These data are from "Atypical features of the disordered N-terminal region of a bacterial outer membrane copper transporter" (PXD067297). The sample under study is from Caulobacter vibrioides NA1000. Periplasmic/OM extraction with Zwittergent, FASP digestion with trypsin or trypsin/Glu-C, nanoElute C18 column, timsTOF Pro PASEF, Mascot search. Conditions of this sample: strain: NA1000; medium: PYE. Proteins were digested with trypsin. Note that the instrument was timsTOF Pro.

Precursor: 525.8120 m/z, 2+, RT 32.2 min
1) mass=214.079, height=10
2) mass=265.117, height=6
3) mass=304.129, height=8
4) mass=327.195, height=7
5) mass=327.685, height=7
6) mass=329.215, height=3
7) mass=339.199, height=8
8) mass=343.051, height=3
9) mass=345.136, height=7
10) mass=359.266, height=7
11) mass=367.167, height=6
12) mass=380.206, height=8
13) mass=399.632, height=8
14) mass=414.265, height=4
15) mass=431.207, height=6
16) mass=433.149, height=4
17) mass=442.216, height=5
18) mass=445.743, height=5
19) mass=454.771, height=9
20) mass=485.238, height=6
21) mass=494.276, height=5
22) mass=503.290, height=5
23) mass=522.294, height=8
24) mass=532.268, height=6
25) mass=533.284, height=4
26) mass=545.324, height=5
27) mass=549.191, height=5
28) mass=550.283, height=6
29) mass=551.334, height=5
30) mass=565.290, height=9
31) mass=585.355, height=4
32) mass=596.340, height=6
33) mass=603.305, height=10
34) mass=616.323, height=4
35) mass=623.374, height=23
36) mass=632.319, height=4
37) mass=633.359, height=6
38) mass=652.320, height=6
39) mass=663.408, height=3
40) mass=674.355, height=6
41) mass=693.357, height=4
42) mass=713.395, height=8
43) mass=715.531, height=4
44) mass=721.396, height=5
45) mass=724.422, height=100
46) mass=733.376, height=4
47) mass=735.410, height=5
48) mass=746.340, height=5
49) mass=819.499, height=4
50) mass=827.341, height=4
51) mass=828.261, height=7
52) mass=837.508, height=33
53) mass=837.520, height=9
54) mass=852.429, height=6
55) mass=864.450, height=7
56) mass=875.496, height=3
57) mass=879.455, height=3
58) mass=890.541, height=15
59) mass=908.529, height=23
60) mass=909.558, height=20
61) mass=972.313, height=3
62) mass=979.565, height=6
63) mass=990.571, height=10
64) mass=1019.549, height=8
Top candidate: AAALTTYVIK
Confidence in the match: very strong, 99%
Mods: none | Chemical formula: C49H83N11O14 | Calculated monoisotopic mass: 1049.6121 Da | Mass error: -2.5 ppm | Intensity explained: 42% | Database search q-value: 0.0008 | Protein's organism: Caulobacter vibrioides | Neutral mass: 1049.609 Da | Specificity: one end was not made by the enzyme | Residues the ladder does not order: T6-Y7, V8-K10
Assigned peaks:
m/z 359.266: y3
m/z 623.374: y5
m/z 724.422: y6
m/z 837.508: y7
m/z 908.529: y8
m/z 454.771: y8^2
m/z 979.565: y9
m/z 819.499: y7-18
m/z 890.541: y8-18
m/z 674.355: b7-18
m/z 265.117: int. TY